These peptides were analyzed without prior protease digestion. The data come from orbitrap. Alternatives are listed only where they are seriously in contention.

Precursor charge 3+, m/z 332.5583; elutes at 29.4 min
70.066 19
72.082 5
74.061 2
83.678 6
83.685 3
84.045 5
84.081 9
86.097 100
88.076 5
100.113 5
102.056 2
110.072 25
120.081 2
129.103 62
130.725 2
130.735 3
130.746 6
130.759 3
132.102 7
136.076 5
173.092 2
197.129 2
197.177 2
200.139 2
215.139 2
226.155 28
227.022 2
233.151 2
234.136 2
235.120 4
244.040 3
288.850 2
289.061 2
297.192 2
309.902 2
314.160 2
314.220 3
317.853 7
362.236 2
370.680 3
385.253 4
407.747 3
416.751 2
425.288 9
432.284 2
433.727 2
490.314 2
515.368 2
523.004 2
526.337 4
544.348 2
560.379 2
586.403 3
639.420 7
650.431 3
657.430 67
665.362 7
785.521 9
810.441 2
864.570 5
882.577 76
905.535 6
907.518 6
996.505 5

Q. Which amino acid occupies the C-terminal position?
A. It is leucine or isoleucine (L/I).

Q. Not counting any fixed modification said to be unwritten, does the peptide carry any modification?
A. No, none to report.

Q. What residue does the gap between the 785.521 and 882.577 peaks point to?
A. A difference of 97.056 is observed; it matches proline (P), residue mass 97.053.

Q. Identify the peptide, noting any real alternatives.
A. LPKPKAKTL
Estimated probability: 99%

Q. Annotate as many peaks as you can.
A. 70.066 Imm-P; 74.061 Imm-T; 84.081 Imm-K-NH3; 86.097 Imm-L/I; 132.102 y1; 200.139 internal KA; 215.139 y2-H2O; 226.155 internal PK; 233.151 y2; 297.192 internal PKA; 425.288 internal KPKA; 432.284 y4; 526.337 internal PKAKT; 560.379 y5; 639.420 y6-H2O; 657.430 y6; 785.521 y7; 864.570 b8; 882.577 y8

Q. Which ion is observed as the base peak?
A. At m/z 86.097: Imm-L/I, corresponding to the immonium ion of leucine or isoleucine.

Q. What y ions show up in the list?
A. y1, y2, y4, y5, y6, y7 and y8.

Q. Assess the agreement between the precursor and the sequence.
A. The theoretical m/z is 332.5586, which gives an error of -0.8 ppm.